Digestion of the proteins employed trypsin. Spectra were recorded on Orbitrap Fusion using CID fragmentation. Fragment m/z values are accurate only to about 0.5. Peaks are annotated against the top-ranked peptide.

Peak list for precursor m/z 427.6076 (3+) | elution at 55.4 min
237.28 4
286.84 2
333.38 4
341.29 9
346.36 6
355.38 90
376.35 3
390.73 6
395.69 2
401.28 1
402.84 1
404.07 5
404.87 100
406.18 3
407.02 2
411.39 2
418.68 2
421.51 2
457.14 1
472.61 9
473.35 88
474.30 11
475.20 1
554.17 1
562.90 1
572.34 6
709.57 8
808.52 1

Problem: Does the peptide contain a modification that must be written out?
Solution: Yes. The peptide carries the following: a TMT 6/10/11-plex tag on the N-terminus and a TMT 6/10/11-plex tag on K8.

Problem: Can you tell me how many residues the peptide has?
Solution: Number of residues: 8.

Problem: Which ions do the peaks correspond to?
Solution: 376.35: y1; 473.35: y2; 808.52: b6; 404.87: b6 2+; 355.38: y4 2+ or b5 2+; 474.30: y2 13C

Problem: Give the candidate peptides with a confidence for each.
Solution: [+229.1629]-AIGTHVPK[+229.1629]
How sure: 0.99
Competing matches: none close

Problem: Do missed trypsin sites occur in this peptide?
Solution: Missed cleavages: none.

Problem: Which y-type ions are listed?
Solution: y1 and y2.